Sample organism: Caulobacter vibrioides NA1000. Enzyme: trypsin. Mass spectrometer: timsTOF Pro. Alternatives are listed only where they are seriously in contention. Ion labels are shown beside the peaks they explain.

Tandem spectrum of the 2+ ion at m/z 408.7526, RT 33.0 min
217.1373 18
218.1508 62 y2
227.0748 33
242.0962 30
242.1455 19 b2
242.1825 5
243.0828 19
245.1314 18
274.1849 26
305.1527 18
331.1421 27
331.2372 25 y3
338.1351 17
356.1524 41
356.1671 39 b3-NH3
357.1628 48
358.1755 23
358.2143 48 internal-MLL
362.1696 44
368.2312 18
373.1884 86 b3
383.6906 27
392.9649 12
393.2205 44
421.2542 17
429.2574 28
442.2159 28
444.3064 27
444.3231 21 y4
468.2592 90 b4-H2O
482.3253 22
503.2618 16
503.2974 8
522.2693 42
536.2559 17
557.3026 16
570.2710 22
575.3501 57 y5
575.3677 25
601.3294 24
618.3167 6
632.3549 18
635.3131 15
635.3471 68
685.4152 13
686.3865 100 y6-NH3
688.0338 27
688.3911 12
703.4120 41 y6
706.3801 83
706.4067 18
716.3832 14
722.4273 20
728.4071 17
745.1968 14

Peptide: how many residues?
Peptide length = 7 residues.

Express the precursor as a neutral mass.
That works out to 815.491 Da: (m/z − 1.00728) × 2.

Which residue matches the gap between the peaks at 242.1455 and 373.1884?
That is a gap of 131.0429, so it matches methionine (M) (residue mass 131.0405).

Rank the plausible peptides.
LQMLLAK, almost certain

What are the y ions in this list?
y2, y3, y4, y5 and y6.